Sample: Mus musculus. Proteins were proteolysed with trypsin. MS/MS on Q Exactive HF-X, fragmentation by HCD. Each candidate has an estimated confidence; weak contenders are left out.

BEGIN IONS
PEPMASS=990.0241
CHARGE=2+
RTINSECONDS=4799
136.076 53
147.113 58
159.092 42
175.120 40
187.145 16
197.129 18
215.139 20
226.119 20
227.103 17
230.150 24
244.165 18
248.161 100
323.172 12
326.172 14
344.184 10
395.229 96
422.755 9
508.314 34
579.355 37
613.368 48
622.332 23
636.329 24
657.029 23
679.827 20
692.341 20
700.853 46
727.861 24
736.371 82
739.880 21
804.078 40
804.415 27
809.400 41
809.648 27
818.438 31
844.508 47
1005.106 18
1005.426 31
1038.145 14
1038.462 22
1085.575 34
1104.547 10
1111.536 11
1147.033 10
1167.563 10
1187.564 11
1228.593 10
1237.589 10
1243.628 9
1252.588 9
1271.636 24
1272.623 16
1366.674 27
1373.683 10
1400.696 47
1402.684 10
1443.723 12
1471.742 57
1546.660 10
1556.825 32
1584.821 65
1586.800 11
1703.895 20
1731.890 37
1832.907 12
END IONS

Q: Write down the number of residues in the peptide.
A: Number of residues: 16.

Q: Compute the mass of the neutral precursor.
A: 1978.034 Da, where the mass equals 2 times (m/z − 1.00728).

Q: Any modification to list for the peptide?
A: None.

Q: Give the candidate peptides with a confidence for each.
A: ITELRPFNNWEALFTK
Estimated probability: 0.99

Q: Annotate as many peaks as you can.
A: 147.11 y1; 159.09 imm W; 187.15 a2; 197.13 b2-18; 215.14 b2; 230.15 y2-18; 248.16 y2; 326.17 b3-18; 344.18 b3; 395.23 y3; 508.31 y4; 579.36 y5; 613.37 b5; 636.33 b10^2; 692.34 b11-17^2; 700.85 b11^2; 727.86 b12-17^2; 736.37 b12^2; 818.44 y13^2; 1085.58 b9; 1104.55 y9-18; 1366.67 y11; 1400.70 b11; 1471.74 b12; 1556.83 a13; 1584.82 b13; 1703.90 a14; 1731.89 b14

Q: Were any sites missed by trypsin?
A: No site was missed.